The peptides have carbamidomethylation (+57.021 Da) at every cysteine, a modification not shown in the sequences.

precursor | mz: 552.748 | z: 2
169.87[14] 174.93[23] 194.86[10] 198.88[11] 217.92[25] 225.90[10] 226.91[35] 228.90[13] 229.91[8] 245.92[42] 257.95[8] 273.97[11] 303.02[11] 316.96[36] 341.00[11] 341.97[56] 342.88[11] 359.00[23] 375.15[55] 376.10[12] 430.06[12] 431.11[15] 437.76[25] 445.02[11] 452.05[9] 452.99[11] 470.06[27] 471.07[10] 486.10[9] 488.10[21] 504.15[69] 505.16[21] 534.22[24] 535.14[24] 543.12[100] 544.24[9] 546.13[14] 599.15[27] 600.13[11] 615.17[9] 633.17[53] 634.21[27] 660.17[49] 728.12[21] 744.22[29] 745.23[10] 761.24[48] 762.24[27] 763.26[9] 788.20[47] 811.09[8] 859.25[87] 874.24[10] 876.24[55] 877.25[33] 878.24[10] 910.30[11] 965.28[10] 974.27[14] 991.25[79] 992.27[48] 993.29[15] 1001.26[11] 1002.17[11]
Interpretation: NMAQNDQQR 99%
Chemical formula: C41H69N17O17S; Explained intensity: 24%; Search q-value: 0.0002; Taxon: Escherichia coli; Precursor neutral mass: 1103.481 Da; Stretches of unproven order: N1-M2
Peak annotations:
169.87[14](n/a) 174.93[23](y1) 194.86[10](n/a) 198.88[11](n/a) 217.92[25](a2) 225.90[10](n/a) 226.91[35](n/a) 228.90[13](b2-NH3) 229.91[8](n/a) 245.92[42](b2) 257.95[8](n/a) 273.97[11](n/a) 303.02[11](y2) 316.96[36](b3) 341.00[11](n/a) 341.97[56](n/a) 342.88[11](n/a) 359.00[23](n/a) 375.15[55](n/a) 376.10[12](n/a) 430.06[12](y7(2+)) 431.11[15](y3) 437.76[25](n/a) 445.02[11](b4) 452.05[9](n/a) 452.99[11](n/a) 470.06[27](n/a) 471.07[10](n/a) 486.10[9](n/a) 488.10[21](n/a) 504.15[69](n/a) 505.16[21](n/a) 534.22[24](n/a) 535.14[24](n/a) 543.12[100](n/a) 544.24[9](n/a) 546.13[14](y4) 599.15[27](n/a) 600.13[11](n/a) 615.17[9](n/a) 633.17[53](n/a) 634.21[27](n/a) 660.17[49](y5) 728.12[21](n/a) 744.22[29](n/a) 745.23[10](n/a) 761.24[48](n/a) 762.24[27](n/a) 763.26[9](n/a) 788.20[47](y6) 811.09[8](n/a) 859.25[87](y7) 874.24[10](n/a) 876.24[55](n/a) 877.25[33](n/a) 878.24[10](n/a) 910.30[11](n/a) 965.28[10](n/a) 974.27[14](n/a) 991.25[79](n/a) 992.27[48](n/a) 993.29[15](n/a) 1001.26[11](n/a) 1002.17[11](n/a)

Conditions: Sample organism: Escherichia coli. Conditions of this sample: material: cells. Digested with trypsin. MS2 spectra: CID, acquired on LTQ Orbitrap Elite. Low-resolution MS/MS; allow 0.5 m/z on fragment masses.